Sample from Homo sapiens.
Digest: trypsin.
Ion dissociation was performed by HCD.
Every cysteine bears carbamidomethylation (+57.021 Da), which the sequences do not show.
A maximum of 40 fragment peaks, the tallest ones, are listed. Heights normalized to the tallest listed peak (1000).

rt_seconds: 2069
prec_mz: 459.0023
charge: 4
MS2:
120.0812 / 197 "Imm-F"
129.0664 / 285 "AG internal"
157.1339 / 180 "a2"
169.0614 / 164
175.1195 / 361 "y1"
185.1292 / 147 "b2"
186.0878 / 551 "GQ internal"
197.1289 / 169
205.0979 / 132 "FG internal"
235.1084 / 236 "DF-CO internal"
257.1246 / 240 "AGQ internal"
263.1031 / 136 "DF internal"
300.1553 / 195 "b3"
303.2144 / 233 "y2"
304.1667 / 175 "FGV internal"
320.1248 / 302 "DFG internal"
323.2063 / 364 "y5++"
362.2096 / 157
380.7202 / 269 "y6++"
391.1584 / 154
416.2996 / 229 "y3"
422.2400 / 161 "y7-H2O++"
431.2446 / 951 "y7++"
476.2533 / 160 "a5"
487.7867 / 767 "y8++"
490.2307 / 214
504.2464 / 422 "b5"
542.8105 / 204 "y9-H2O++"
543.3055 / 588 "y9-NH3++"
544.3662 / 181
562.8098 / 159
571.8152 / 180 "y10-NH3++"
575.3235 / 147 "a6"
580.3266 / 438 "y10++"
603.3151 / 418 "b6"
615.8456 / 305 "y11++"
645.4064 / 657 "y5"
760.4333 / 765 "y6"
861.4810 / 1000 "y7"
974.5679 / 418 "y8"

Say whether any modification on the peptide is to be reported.
No, nothing to report.

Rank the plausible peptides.
LADFGVAGQLTDTQIKR
P(correct): 99%

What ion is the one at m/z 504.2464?
What appears at m/z 504.2464 is b5, namely the first 5 residues (LADFG), charge 1+.

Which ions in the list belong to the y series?
y1, y2, y3, y5, y6, y7, y8, y10 and y11.

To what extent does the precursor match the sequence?
Taking 459.0021 as the calculated m/z, the error equals +0.5 ppm.

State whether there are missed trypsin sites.
The number of missed sites is 1: after K16.